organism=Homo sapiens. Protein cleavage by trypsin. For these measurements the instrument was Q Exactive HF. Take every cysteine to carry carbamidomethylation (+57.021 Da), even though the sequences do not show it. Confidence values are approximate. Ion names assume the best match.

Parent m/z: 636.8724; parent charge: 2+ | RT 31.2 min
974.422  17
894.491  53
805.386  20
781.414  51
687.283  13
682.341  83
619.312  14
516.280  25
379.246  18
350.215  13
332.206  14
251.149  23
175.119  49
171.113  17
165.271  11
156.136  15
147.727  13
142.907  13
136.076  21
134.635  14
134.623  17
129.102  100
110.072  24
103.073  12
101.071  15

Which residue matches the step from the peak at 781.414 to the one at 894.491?
The difference is 113.077, which corresponds to leucine or isoleucine (L/I), residue mass 113.084.

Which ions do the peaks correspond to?
175.119 is y1, 682.341 is y5, 781.414 is y6, 894.491 is y7, 516.280 is y8^2, 379.246 is b3, 251.149 is int(IH), 350.215 is int(HLV), 110.072 is imm(H)

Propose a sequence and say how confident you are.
{"KIHLVPCHLR": 0.99}

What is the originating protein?
Aromatic-L-amino-acid decarboxylase (DDC, P20711), residues 432 to 441.

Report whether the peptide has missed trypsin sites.
Yes: after K1 (1 in all).